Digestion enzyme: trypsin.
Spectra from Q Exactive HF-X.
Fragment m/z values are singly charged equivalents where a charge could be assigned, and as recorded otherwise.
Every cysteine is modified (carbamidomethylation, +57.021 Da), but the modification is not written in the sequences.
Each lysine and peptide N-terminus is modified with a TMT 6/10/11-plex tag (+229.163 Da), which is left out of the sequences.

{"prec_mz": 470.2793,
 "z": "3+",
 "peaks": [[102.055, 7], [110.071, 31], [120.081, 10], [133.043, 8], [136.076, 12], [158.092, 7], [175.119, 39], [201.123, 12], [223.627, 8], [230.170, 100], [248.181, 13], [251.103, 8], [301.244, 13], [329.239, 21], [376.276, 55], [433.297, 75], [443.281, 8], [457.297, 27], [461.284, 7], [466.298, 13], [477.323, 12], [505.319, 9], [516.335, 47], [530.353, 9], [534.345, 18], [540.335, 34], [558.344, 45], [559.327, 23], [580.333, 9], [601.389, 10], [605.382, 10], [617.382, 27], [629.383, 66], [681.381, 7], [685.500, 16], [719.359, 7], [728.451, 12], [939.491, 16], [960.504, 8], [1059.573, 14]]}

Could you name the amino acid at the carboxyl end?
K = lysine.

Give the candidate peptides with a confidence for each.
VQTAVTM[+15.9949]GK 99%

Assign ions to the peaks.
- y1, 376.276
- y2, 433.297
- y3, 580.333
- y4, 681.381
- b1, 329.239
- b2, 457.297
- b3, 558.344
- b4, 629.383
- b5, 728.451
- y3-CH4SO, 516.335
- y4-CH4SO, 617.382
- b3-H2O, 540.335
- a1, 301.244
- a3, 530.353
- a4, 601.389
- internal VT, 201.123
- intact tag, 230.170

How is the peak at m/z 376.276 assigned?
That peak, m/z 376.276, is y1: the last residue (K), charge 1+.

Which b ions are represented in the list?
b1, b2, b3, b4 and b5.

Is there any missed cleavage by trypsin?
Zero missed sites.

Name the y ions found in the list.
y1, y2, y3 and y4.